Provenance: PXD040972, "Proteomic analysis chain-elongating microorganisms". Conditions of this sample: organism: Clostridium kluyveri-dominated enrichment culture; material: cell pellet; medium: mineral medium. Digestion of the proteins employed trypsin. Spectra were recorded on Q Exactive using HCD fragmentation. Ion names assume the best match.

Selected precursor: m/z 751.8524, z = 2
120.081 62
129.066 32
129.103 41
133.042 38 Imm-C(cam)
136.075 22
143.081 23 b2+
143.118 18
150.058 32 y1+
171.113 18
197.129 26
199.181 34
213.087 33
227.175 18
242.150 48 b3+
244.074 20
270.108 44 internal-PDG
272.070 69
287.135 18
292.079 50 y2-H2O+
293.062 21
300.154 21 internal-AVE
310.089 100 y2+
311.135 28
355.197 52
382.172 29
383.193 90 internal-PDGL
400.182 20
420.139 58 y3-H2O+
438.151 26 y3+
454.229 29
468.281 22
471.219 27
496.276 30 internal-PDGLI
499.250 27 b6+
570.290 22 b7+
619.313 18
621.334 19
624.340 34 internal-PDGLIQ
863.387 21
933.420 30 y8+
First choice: AAVEAGAPDGLIQC(+57.02)M [secure, 99%]
Modified residues: carbamidomethylation on C14
Precursor mass error: -0.2 ppm
Explained intensity: 49%
Bonds covered: 7 of 14
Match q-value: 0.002
Specificity: one end was not made by the enzyme